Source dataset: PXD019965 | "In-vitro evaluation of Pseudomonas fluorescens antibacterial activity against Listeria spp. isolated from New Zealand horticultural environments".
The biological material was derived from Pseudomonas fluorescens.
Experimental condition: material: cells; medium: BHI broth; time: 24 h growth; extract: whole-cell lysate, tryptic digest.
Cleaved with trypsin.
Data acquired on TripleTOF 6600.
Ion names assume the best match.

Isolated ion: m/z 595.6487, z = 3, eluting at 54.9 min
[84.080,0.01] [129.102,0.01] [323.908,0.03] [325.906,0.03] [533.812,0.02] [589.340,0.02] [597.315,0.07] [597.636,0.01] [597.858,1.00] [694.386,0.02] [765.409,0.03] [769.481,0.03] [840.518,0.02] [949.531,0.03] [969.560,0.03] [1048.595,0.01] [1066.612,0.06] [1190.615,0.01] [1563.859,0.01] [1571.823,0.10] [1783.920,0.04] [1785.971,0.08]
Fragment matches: 1190.615 = y11 | 1571.823 = y16 | 129.102 = y1-H2O | 84.080 = K-NH3 immonium
Candidates, best first:
* AAAPAAAAPVFAAGDRTEK [60%]
Neutral mass: 1783.924 Da